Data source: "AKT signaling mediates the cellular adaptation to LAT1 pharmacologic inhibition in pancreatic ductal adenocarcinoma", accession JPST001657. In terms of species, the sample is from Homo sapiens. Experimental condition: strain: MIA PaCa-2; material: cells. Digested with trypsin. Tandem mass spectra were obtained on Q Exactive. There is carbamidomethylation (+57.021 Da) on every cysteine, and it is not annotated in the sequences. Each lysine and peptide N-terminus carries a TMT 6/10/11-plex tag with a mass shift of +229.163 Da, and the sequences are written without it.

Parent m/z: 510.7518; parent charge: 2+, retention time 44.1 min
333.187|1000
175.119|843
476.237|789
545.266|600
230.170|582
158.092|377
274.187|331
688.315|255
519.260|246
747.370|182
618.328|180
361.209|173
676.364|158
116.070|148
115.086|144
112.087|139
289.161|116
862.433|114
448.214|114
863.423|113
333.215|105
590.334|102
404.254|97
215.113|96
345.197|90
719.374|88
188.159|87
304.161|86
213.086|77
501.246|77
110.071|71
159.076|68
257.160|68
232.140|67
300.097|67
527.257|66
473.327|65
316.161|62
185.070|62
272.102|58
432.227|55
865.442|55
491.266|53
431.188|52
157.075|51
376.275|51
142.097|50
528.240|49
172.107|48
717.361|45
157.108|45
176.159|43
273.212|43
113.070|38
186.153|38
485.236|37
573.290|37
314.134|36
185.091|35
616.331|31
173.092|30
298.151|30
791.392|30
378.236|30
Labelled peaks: y1 +R (175.12), y2 +G (232.14), y3 +T (333.19), y4 +N(+0.98) (448.21), y5 +P (545.27), b1 +M (361.21), b2 +D (476.24), b3 +P (573.29), b4 +N(+0.98) (688.32), y1-H2O (157.11), y1-NH3 (158.09), y2-NH3 (215.11), y3-NH3 (316.16), y4-NH3 (431.19), y5-H2O (527.26), y5-NH3 (528.24), a1 (333.22), internal TG (159.08), internal DP-CO (185.09), internal DP (213.09), internal PN(+0.98)T (314.13), Imm-R-NH3 (112.09), whole tag (230.17)
Peptide matches:
  MDPN(+0.98)TGR 99%
Theoretical neutral mass: 1019.4909 Da
Precursor error: -1.8 ppm
Explained intensity: 62%
Bond coverage: 6 of 6
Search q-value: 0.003
Protein: Heterogeneous nuclear ribonucleoprotein A/B (HNRNPAB, Q99729)
Protein's organism: Homo sapiens
Residues whose order the peaks leave open: none